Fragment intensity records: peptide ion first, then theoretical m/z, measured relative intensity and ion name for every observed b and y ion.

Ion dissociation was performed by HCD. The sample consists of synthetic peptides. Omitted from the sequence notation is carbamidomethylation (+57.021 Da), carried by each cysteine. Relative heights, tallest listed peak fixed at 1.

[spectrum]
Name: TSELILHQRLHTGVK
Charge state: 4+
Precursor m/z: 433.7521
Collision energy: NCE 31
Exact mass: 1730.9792
mz  RelativeIntensity  assignment
147.113  0.250  y1+
189.087  0.530  b2+
246.181  0.030  y2+
303.203  0.080  y3+
318.130  0.030  b3+
359.209  0.080  y9+++
396.904  0.120  y10+++
404.250  0.130  y4+
405.751  0.030  y7++
431.214  0.030  b4+
434.598  0.140  y11+++
469.780  0.220  y8++
472.293  0.200  y12+++
515.307  0.040  y13+++
529.298  0.130  b14+++
538.310  0.740  y9++
541.309  0.060  y5+
544.318  0.140  y14+++
594.852  1.000  y10++
651.394  0.720  y11++
654.393  0.030  y6+
707.936  0.630  y12++
743.910  0.020  b13++
772.457  0.040  y13++
810.494  0.030  y7+
938.553  0.050  y8+
1075.612  0.020  y9+

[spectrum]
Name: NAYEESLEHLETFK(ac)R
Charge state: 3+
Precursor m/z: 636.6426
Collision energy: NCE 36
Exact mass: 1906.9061
mz  RelativeIntensity  assignment
175.119  0.250  y1+
186.087  0.400  b2+
345.224  0.070  y2+
349.151  0.210  b3+
486.767  0.490  y7++
492.293  0.120  y3+
551.288  0.120  y8++
593.341  0.480  y4+
607.830  0.090  y9++
651.346  0.270  y10++
715.867  0.250  y11++
722.383  1.000  y5+
780.389  0.280  y12++
835.467  0.960  y6+
861.920  0.250  y13++
897.439  0.040  y14++
972.526  0.910  y7+
1101.569  0.490  y8+
1214.653  0.130  y9+
1301.685  0.130  y10+

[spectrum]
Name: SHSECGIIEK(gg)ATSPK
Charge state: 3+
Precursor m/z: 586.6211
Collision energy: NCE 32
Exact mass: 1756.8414
mz  RelativeIntensity  assignment
147.113  0.220  y1+
225.098  0.450  b2+
244.166  0.380  y2+
312.130  0.080  b3+
329.616  0.090  b6++
331.198  0.260  y3+
373.214  0.050  y6++
432.245  0.200  y4+
437.735  0.040  y7++
441.173  0.070  b4+
494.277  0.140  y8++
503.282  0.490  y5+
601.203  0.050  b5+
658.225  0.990  b6+
659.345  0.050  y11++
745.420  0.590  y6+
767.383  0.070  y13++
771.309  1.000  b7+
874.463  0.930  y7+
884.393  0.230  b8+
987.547  0.620  y8+
1013.436  0.160  b9+

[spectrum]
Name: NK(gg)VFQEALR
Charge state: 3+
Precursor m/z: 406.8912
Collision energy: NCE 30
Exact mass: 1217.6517
mz  RelativeIntensity  assignment
175.119  0.420  y1+
228.632  0.050  b3++
288.203  0.240  y2+
302.166  0.020  b4++
308.674  0.020  y5++
357.188  0.520  b2+
359.240  0.700  y3+
382.208  0.030  y6++
456.257  0.500  b3+
488.283  1.000  y4+
552.812  0.020  y8++
603.325  0.170  b4+
616.341  0.400  y5+
731.383  0.040  b5+
763.410  0.270  y6+
862.478  0.040  y7+

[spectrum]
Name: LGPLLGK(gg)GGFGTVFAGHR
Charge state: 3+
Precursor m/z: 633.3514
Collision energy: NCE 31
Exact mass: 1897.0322
mz  RelativeIntensity  assignment
171.113  0.180  b2+
175.119  0.140  y1+
268.166  0.240  b3+
294.156  0.140  y5++
369.199  0.280  y3+
381.250  0.220  b4+
422.725  0.080  y8++
440.236  0.430  y4+
494.334  0.160  b5+
553.281  0.050  y11++
587.305  1.000  y5+
674.349  0.290  y12++
686.373  0.280  y6+
702.860  0.700  y13++
759.402  0.640  y14++
787.421  0.150  y7+
815.944  0.160  y15++
844.442  0.340  y8+
864.471  0.310  y16++
892.981  0.230  y17++
991.511  0.110  y9+
1048.532  0.100  y10+
1105.554  0.280  y11+

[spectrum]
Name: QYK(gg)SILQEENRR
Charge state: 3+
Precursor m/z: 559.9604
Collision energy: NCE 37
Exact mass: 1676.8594
mz  RelativeIntensity  assignment
175.119  0.100  y1+
223.135  0.060  y3++
287.656  0.040  y4++
292.129  0.020  b2+
352.178  0.030  y5++
416.207  0.060  y6++
445.263  0.030  y3+
472.749  0.220  y7++
529.291  0.210  y8++
534.267  0.010  b3+
572.807  1.000  y9++
574.306  0.030  y4+
693.876  0.170  y10++
703.348  0.020  y5+
752.381  0.040  b11++
775.408  0.060  y11++
831.407  0.020  y6+
944.491  0.020  y7+

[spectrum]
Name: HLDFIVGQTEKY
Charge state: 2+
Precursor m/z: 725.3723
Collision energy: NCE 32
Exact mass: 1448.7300
mz  RelativeIntensity  assignment
182.081  0.030  y1+
251.150  1.000  b2+
310.176  0.500  y2+
363.203  0.040  b6++
366.177  0.340  b3+
391.713  0.030  b7++
439.219  0.080  y3+
506.267  0.030  b9++
513.246  0.450  b4+
540.266  0.150  y4+
626.330  0.520  b5+
668.325  0.040  y5+
782.420  0.100  b7+
824.415  0.150  y7+
910.478  0.120  b8+
937.499  0.060  y8+
1011.526  0.060  b9+
1084.567  0.070  y9+
1140.568  0.090  b10+
1199.594  0.230  y10+
1312.678  0.090  y11+

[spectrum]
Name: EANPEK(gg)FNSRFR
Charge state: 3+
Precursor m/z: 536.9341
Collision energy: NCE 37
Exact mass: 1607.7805
mz  RelativeIntensity  assignment
175.119  0.080  y1+
201.087  0.060  b2+
315.130  0.010  b3+
322.187  0.050  y2+
340.185  0.020  y5++
413.720  0.130  y6++
534.789  0.230  y7++
599.310  0.230  y8++
647.836  1.000  y9++
679.363  0.010  y5+
704.858  0.150  y10++
740.376  0.030  y11++
826.432  0.020  y6+

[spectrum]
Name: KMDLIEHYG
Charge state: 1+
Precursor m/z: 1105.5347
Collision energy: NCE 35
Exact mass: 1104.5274
mz  RelativeIntensity  assignment
239.103  0.120  y2+
260.143  0.060  b2+
375.170  0.400  b3+
376.162  1.000  y3+
488.254  0.420  b4+
505.204  0.410  y4+
601.338  0.380  b5+
618.288  0.180  y5+
730.380  0.420  b6+
731.372  0.150  y6+
846.399  0.080  y7+
867.439  0.780  b7+
977.440  0.040  y8+
1030.503  0.430  b8+

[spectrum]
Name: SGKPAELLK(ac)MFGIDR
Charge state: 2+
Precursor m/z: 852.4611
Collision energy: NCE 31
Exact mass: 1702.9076
mz  RelativeIntensity  assignment
175.119  0.170  y1+
273.156  0.100  b3+
290.146  0.040  y2+
370.208  0.040  b4+
403.230  0.010  y3+
441.246  0.050  b5+
460.251  0.090  y4+
570.288  0.070  b6+
607.320  0.130  y5+
683.372  0.040  b7+
716.387  0.150  y12++
738.360  0.200  y6+
780.434  0.110  y13++
796.456  0.040  b8+
908.466  0.280  y7+
966.562  0.040  b9+
1021.550  0.260  y8+
1097.602  0.020  b10+
1134.634  0.210  y9+
1263.677  0.170  y10+
1334.714  0.150  y11+
1431.766  1.000  y12+

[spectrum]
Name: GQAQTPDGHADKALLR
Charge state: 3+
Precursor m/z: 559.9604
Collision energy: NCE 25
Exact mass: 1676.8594
mz  RelativeIntensity  assignment
186.087  0.360  b2+
257.124  0.130  b3+
385.183  0.030  b4+
486.231  0.040  b5+
490.785  0.070  y9++
596.825  0.450  y11++
600.419  0.020  y5+
647.349  0.440  y12++
711.378  0.270  y13++
746.897  1.000  y14++
1192.643  0.010  y11+

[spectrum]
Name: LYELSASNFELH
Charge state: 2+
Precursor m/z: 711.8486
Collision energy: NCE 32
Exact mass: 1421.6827
mz  RelativeIntensity  assignment
156.077  0.400  y1+
269.161  0.290  y2+
277.155  1.000  b2+
398.203  0.160  y3+
406.197  0.650  b3+
509.254  0.010  y9++
519.281  0.040  b4+
545.272  0.130  y4+
606.313  0.020  b5+
659.315  0.120  y5+
746.347  0.320  y6+
817.384  0.280  y7+
904.416  0.700  y8+
1017.500  0.360  y9+
1146.543  0.310  y10+
1309.606  0.040  y11+

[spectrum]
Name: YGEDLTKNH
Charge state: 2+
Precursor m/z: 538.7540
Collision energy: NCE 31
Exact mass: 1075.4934
mz  RelativeIntensity  assignment
156.077  0.880  y1+
221.092  0.760  b2+
270.120  0.380  y2+
350.135  0.390  b3+
364.190  0.290  y6++
398.215  0.440  y3+
457.222  0.740  y8++
499.262  0.690  y4+
612.346  0.260  y5+
727.373  0.770  y6+
856.416  0.400  y7+
913.437  1.000  y8+

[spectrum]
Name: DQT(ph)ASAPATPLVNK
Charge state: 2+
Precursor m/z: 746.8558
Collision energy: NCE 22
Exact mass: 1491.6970
mz  RelativeIntensity  assignment
244.093  0.130  b2+
261.156  0.100  y2+
360.224  0.050  y3+
425.107  0.080  b3+
496.144  0.140  b4+
570.361  0.300  y5+
583.176  0.190  b5+
654.213  0.120  b6+
671.409  0.090  y6+
689.342  0.100  y13++
822.303  0.050  b8+
839.499  1.000  y8+
910.536  0.370  y9+
997.568  0.490  y10+
1068.605  0.080  y11+
1232.556  0.050  b12+
1346.599  0.060  b13+